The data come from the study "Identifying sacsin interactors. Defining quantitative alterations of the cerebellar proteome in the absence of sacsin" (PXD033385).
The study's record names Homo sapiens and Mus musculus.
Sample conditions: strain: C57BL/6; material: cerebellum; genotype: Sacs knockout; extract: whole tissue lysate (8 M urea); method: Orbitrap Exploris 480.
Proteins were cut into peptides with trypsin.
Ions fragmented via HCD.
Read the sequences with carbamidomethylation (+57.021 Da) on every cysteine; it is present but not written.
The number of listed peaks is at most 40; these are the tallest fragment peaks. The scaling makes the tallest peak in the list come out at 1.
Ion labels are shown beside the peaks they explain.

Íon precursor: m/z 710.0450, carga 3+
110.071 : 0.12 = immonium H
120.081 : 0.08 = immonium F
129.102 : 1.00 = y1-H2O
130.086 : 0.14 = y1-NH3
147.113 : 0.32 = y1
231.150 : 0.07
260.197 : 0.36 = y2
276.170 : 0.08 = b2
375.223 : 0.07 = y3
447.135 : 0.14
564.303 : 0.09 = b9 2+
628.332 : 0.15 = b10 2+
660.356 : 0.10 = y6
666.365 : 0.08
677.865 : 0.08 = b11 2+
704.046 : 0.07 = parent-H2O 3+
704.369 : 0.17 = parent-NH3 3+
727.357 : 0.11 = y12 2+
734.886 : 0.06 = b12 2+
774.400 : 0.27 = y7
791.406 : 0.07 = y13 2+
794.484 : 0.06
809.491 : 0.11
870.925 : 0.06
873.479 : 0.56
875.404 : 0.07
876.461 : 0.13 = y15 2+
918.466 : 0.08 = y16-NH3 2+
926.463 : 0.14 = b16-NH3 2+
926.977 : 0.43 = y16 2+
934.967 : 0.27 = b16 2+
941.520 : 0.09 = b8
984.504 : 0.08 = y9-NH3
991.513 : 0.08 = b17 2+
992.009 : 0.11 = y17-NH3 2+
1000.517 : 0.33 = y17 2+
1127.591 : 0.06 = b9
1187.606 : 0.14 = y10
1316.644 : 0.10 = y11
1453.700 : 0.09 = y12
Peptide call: KFTGIKHEWQVNGLDDIK (confident)
Formula: C97H150N26O28
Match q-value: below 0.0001
Precursor neutral mass: 2127.113 Da
Stretches of unproven order: G4-I5, G13-D15